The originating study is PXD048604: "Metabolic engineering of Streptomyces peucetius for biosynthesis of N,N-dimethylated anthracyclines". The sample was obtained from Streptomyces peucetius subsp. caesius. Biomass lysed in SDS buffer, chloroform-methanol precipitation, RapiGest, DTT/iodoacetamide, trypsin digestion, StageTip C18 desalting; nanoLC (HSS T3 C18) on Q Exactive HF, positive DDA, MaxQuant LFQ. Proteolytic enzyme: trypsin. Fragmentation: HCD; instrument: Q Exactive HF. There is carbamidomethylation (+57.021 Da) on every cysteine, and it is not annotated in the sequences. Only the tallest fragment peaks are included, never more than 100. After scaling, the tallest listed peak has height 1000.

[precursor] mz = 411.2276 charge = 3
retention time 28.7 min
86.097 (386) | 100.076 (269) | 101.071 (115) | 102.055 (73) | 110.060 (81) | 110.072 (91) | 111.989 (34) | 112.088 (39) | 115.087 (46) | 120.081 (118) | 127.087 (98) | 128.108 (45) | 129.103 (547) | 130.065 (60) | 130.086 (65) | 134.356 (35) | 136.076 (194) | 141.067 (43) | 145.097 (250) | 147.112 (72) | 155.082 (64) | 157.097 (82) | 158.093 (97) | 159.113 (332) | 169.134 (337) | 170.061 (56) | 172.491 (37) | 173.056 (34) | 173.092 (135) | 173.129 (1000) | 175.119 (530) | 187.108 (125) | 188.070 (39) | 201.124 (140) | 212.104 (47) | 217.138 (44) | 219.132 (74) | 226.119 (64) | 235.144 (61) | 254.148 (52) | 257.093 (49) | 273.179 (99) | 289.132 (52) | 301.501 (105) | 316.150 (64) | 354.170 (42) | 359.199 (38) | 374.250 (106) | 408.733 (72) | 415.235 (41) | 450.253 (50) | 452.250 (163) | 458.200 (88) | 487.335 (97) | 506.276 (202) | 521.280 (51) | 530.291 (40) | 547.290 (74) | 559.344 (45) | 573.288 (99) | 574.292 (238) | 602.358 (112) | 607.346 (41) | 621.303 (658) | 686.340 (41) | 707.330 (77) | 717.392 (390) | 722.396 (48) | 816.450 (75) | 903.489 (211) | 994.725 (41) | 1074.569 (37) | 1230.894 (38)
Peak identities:
175.119: y1
374.250: y3
487.335: y4
602.358: y5
717.392: y6
359.199: y6^2+
816.450: y7
408.733: y7^2+
903.489: y8
452.250: y8^2+
530.291: y10^2+
173.092: b2
158.093: y1-NH3
521.280: y10-H2O^2+
155.082: b2-H2O
212.104: b3-H2O
145.097: a2
86.097: Imm-L/I
112.088: Imm-R-NH3
Best match: ATGVSVDDIAKR - 99%
Share of listed intensity explained: 30%
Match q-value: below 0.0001
Measured neutral mass: 1230.661 Da
Order not fixed by the main ion series: A1-T2, G3-V4, A10-K11